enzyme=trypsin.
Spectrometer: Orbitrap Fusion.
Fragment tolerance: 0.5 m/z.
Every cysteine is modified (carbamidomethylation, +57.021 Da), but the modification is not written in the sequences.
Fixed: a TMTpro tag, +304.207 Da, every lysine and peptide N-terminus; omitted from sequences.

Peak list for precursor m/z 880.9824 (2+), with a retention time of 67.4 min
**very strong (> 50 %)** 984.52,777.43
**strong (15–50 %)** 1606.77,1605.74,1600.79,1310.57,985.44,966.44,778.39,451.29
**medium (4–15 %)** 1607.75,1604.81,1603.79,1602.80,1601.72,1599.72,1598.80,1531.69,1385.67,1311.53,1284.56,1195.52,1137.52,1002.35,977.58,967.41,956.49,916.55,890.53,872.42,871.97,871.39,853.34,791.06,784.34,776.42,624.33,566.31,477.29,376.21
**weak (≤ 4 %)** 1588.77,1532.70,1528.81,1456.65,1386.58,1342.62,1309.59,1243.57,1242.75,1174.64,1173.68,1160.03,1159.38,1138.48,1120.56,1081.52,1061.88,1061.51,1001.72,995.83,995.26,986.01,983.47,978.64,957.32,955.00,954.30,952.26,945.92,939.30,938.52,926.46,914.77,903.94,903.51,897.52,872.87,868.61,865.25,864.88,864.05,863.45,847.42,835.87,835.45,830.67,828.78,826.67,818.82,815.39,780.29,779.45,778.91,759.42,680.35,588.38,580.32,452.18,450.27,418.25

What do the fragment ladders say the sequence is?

The uncharged mass of the precursor at m/z 880.9824 (2+) is 1759.950 Da.

y series read C-terminus first; origin at water plus a proton (19.018):
y1 451.29: +432.27 = K(+304.21)
y2 566.31: +115.02 = D
y3 680.35: +114.04 = N
y4 777.43: +97.08 = P
y5 890.53: +113.10 = L/I
y6 977.58: +87.05 = S
y7 1137.52: +159.94 = C(+57.02)
y8 1284.56: +147.04 = F
y9 1385.67: +101.11 = T
From the final y ion to the whole peptide (MH+): 375.29 = A with the terminal +304.21

b ladder from the N-terminus, baseline proton = 1.007:
b1 376.21: +375.20 = A with the terminal +304.21
b2 477.29: +101.08 = T
b3 624.33: +147.04 = F
b4 784.34: +160.01 = C(+57.02)
b5 871.39: +87.05 = S
b6 984.52: +113.13 = L/I
b7 1081.52: +97.00 = P
b8 1195.52: +114.00 = N
b9 1310.57: +115.05 = D
Gap from the last b ion to MH+ - H2O: 432.38 = K(+304.21)

For the matched peptide, ATFCSLPNDK, the calculated mass is 1759.942 Da. The masses do not tell L from I, so that choice is not read from the ladders.

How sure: near certain
Peak annotations: 376.21 (b1); 451.29 (y1); 452.18 (y1 isotope); 477.29 (b2); 566.31 (y2); 624.33 (b3); 680.35 (y3); 759.42 (y4-H2O); 777.43 (y4); 778.39 (y4 isotope); 784.34 (b4); 853.34 (b5-H2O); 871.39 (b5); 871.97 (p-H2O++); 890.53 (y5); 956.49 (a6); 966.44 (b6-H2O); 967.41 (b6-H2O isotope); 977.58 (y6); 978.64 (y6 isotope); 984.52 (b6); 985.44 (b6 isotope); 1081.52 (b7); 1120.56 (y7-NH3); 1137.52 (y7); 1138.48 (y7 isotope); 1195.52 (b8); 1284.56 (y8); 1310.57 (b9); 1311.53 (b9 isotope); 1385.67 (y9); 1386.58 (y9 isotope)